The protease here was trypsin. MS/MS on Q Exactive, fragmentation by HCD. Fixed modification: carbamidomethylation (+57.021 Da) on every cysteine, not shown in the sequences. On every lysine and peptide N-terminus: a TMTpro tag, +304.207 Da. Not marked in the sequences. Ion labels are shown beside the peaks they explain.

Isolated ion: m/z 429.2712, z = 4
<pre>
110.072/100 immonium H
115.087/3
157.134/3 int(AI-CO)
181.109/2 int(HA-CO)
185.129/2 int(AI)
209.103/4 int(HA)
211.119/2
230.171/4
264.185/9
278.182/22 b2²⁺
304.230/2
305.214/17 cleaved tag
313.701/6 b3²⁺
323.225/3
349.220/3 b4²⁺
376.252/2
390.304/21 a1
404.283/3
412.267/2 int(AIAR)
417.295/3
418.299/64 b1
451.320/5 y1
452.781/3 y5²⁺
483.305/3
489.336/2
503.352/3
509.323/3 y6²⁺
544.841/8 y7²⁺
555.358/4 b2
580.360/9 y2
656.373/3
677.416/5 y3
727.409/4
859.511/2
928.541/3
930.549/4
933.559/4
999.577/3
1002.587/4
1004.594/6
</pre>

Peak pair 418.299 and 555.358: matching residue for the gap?
Observed difference: 137.059. Matching residue: histidine (H). Residue mass: 137.059.

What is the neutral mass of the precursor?
Taking the proton mass 1.00728 off the m/z and then multiplying by 4 gives 1713.056 Da.

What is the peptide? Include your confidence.
LHAAIARPEK
Estimated confidence: very high, 99%

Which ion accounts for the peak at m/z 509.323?
The peak at m/z 509.323 is y6²⁺: the last 6 residues (IARPEK), charge 2+.

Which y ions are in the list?
y1, y2, y3, y5, y6 and y7.